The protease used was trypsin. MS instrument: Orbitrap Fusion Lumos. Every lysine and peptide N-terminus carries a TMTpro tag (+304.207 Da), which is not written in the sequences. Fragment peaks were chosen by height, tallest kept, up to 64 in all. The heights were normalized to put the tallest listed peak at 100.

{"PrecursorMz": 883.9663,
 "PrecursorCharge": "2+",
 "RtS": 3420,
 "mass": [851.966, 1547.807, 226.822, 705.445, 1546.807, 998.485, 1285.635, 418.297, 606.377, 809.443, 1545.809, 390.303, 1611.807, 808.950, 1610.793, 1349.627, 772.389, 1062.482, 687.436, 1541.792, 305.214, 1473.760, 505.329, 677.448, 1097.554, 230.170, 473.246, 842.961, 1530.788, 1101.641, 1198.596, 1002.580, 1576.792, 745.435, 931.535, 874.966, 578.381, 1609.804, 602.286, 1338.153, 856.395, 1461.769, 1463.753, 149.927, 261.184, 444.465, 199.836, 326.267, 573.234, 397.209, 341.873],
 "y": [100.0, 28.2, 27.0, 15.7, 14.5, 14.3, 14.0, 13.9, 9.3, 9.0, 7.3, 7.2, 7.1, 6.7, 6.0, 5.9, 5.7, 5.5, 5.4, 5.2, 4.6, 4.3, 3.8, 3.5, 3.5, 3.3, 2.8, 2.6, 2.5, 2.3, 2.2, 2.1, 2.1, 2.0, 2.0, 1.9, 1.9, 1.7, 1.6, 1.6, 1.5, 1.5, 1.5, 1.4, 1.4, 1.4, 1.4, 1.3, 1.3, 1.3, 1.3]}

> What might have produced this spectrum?
1) ISTVPEAVEM(ox)QSR (very strong, 99%)

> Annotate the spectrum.
y(9) = 1062.482; y(12) = 1349.627; b(1) = 418.297; b(2) = 505.329; b(3) = 606.377; b(4) = 705.445; b(6) = 931.535; b(7) = 1002.580; b(8) = 1101.641; y(4)-CH4SO = 473.246; y(5)-CH4SO = 602.286; y(7)-CH4SO = 772.389; y(9)-CH4SO = 998.485; y(10)-CH4SO = 1097.554; y(11)-CH4SO = 1198.596; y(12)-CH4SO = 1285.635; b(4)-H2O = 687.436; a(1) = 390.303; a(3) = 578.381; a(4) = 677.448; precursor-CH4SO 2+ = 851.966; precursor-H2O 2+ = 874.966; int. VPEA = 397.209; tag ion = 305.214